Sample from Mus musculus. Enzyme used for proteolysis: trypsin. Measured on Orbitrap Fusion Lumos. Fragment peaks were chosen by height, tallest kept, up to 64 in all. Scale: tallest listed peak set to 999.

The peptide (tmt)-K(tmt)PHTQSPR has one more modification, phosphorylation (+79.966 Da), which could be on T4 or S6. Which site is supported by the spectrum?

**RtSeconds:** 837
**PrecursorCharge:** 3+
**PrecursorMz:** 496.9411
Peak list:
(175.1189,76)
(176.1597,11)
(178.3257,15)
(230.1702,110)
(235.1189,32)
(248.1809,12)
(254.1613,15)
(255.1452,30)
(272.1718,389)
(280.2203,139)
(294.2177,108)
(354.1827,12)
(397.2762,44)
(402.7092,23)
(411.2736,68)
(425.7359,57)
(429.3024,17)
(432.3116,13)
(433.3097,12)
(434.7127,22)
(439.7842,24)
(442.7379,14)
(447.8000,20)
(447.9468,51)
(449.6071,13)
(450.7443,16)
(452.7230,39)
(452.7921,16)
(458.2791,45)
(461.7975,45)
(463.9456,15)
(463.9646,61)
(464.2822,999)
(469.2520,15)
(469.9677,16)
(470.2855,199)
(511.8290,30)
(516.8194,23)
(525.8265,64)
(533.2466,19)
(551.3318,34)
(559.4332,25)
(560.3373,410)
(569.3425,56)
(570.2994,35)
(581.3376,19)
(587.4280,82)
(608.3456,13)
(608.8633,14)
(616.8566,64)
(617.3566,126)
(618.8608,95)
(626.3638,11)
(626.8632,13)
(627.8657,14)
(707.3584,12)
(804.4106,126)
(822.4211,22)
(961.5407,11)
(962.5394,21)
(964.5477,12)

The peptide is (tmt)-K(tmt)PHTQS(ph)PR, with the modification on S6. What is seen for b4++ at 461.7975 and b5++ at 525.8265 fits S6 and does not fit T4.

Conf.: very high, 99%
Assigned peaks: 464.2822 = parent-H3PO4+++, 560.3373 = b6-H3PO4++, 272.1718 = y2, 804.4106 = y7-H3PO4, 230.1702 = cleaved tag, 294.2177 = b1++, 587.4280 = b1, 175.1189 = y1, 411.2736 = b3++, 525.8265 = b5++, 461.7975 = b4++, 570.2994 = y5-H3PO4, 235.1189 = internal-PH, 255.1452 = y2-NH3, 559.4332 = a1, 516.8194 = b5-H2O++, 402.7092 = y7-H3PO4++, 452.7921 = b4-H2O++, 469.2520 = y4-H3PO4, 254.1613 = y2-H2O, 608.8633 = b7-H3PO4++, 707.3584 = y6-H3PO4, 354.1827 = y6-H3PO4++